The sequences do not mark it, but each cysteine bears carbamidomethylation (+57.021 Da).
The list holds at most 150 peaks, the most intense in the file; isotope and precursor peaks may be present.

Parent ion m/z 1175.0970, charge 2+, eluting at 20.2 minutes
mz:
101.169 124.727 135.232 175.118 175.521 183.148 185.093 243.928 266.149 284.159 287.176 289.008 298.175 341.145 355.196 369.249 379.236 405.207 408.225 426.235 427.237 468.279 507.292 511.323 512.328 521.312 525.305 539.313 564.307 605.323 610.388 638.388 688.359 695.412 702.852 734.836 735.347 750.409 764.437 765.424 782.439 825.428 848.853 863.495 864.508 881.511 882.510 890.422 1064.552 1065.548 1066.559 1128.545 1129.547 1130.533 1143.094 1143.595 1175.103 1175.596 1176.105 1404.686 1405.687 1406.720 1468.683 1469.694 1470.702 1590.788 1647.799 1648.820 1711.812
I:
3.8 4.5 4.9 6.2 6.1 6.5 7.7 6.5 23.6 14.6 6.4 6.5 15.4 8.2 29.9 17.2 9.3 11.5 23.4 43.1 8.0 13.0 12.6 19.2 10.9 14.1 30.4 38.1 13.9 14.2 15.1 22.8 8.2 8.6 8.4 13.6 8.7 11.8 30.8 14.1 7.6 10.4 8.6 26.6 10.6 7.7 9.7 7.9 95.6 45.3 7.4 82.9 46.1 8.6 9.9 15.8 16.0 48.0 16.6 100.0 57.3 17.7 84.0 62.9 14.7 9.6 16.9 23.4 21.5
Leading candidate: LPSVAAVGSVPQDPAAHM[Oxidation]SITER
Certainty: confident, 98%
Elemental formula: C100H165N29O34S; Monoisotopic mass: 2348.1794 Da; Backbone bonds with an ion: 11 of 22; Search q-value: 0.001; Organism: Mus musculus; Measured neutral mass: 2348.179 Da; Residues the ladder does not order: L1-S3, V4-A5, P11-D13, P14-M18, S19-I20, T21-E22
Fragment annotation:
* 175.118 = y1
* 405.207 = y3
* 605.323 = y5
* 1128.545 = y10
* 1468.683 = y13
* 734.836 = y13^2
* 1711.812 = y16
* 298.175 = b3
* 468.279 = b5
* 539.313 = b6
* 638.388 = b7
* 695.412 = b8
* 782.439 = b9
* 881.511 = b10
* 688.359 = y6-CH4SO
* 735.347 = y6-NH3
* 1064.552 = y10-CH4SO
* 1404.686 = y13-CH4SO
* 1590.788 = y15-CH4SO
* 1647.799 = y16-CH4SO
* 379.236 = b4-H2O
* 521.312 = b6-H2O
* 764.437 = b9-H2O
* 863.495 = b10-H2O
* 183.148 = a2
* 511.323 = a6
* 610.388 = a7
* 1143.094 = parent-CH4SO^2
* 266.149 = internal PSV-H2O
* 284.159 = internal PSV
* 341.145 = internal PQD
* 355.196 = internal PSVA
* 426.235 = internal PSVAA
* 525.305 = internal PSVAAV
* 427.237 = internal PSVAA iso1
* 512.328 = a6 iso1
* 1065.548 = y10-CH4SO iso1
* 1066.559 = y10-CH4SO iso2
* 1129.547 = y10 iso1
* 1143.595 = parent-CH4SO^2 iso1
* 1405.687 = y13-CH4SO iso1
* 1469.694 = y13 iso1
* 1470.702 = y13 iso2

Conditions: Organism(s): Mus musculus. Enzyme: trypsin. For these measurements the instrument was Orbitrap Fusion Lumos.